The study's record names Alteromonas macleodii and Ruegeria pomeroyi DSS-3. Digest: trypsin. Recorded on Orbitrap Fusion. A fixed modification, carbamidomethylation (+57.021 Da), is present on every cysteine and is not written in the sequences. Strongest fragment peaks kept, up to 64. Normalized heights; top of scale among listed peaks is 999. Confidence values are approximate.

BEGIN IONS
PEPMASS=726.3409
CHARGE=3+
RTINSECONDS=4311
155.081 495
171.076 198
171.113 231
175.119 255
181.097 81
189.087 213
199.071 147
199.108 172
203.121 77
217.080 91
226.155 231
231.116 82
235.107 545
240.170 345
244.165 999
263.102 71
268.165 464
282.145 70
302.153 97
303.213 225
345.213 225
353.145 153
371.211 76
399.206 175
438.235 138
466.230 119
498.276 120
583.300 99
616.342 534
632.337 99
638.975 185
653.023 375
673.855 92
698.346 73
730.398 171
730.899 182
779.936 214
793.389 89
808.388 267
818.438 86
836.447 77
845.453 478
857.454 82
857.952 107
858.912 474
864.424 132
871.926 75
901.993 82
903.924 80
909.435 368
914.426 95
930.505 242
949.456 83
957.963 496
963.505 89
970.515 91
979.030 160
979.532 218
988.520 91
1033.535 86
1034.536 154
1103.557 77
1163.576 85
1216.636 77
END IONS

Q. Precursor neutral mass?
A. Subtract 1.00728 from the m/z and multiply the result by 3: 2176.001 Da.

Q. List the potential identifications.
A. DFPTTGYTEVRYDEAEKR 99%

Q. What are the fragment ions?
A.
| m/z | ion |
|---|---|
| 175.119 | y1 |
| 235.107 | a2 |
| 263.102 | b2 |
| 303.213 | y2 |
| 583.300 | y9++ |
| 632.337 | y5 |
| 638.975 | y16+++ |
| 698.346 | y11++ |
| 808.388 | y13++ |
| 858.912 | y14++ |
| 909.435 | y15++ |
| 949.456 | y16-NH3++ |
| 957.963 | y16++ |